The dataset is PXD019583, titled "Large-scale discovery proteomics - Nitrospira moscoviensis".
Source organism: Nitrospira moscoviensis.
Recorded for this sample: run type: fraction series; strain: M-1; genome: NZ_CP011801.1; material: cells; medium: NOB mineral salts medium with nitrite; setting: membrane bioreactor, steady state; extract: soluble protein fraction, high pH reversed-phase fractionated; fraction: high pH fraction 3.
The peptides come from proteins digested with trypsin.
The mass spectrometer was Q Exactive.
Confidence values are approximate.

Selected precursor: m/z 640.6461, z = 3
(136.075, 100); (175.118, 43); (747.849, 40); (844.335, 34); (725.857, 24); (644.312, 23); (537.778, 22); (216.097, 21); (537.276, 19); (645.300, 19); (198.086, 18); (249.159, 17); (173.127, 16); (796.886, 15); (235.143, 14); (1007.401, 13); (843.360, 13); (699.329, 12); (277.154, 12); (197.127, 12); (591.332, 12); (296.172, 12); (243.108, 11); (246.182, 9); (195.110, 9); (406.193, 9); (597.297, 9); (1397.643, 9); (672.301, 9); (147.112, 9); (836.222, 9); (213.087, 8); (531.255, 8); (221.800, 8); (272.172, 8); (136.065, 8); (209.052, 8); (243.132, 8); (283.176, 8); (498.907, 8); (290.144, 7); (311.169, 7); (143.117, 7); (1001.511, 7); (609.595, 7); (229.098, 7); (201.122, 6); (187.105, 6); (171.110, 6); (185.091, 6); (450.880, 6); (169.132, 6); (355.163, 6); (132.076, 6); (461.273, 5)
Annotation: {"175.118": "y1", "290.144": "y2", "195.110": "y3²⁺", "1397.643": "y12", "699.329": "y12²⁺", "747.849": "y13²⁺", "216.097": "b3", "198.086": "b3-H2O", "311.169": "b4-H2O"}
Best candidate: GASLPPPMQDEASHLVDR
Certainty: highly likely, 90%
Next best: none close
Mods: none | Elemental formula: C81H130N24O28S | Monoisotopic mass: 1918.9207 Da | Precursor error: -2.2 ppm | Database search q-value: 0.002 | Protein match: Maltokinase (NITMOv2_3869, A0A0K2GH40) | Organism: Nitrospira moscoviensis | Order not shown by the fragments: G1-S3, L4-P5, P7-L15